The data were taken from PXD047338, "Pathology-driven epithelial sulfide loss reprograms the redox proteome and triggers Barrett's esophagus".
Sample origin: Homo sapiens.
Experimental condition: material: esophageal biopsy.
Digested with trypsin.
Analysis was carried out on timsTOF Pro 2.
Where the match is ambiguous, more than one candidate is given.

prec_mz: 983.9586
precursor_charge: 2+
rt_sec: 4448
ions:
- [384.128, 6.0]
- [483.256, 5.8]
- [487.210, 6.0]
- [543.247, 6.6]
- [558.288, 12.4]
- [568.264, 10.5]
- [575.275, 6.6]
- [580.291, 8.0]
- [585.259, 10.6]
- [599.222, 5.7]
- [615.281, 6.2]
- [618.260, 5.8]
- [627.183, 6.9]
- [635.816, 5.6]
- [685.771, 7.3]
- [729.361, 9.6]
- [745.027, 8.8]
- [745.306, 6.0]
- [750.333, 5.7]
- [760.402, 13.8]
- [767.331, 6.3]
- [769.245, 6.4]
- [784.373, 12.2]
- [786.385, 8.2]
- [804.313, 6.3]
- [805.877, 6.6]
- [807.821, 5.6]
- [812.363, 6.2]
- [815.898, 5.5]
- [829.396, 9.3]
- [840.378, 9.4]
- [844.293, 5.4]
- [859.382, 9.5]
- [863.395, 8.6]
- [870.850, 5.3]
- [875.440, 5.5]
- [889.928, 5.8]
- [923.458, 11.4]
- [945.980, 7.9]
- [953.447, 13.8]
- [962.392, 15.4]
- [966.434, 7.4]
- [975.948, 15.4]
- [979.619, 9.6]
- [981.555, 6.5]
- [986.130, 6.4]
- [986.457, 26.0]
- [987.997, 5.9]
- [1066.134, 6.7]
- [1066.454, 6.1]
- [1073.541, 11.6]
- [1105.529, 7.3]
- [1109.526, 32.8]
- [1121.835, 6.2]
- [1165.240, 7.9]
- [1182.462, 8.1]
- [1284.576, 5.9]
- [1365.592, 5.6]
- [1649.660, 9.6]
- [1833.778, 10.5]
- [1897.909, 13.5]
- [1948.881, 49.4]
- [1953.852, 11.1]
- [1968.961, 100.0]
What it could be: {"ELDLSDANPEVTM(ox)TM(ox)LR": "probable"}
Calculated monoisotopic mass: 1965.9023 Da; Source protein: Rabankyrin-5 (ANKFY1, Q9P2R3); Location: 103-119; Taxon: Homo sapiens
Fragment ions: b5+ (558.288) | y6-NH3+ (767.331) | y6+ (784.373) | b8-H2O+ (840.378) | b10-H2O+ (1066.454) | y9+ (1109.526) | b12+ (1284.576)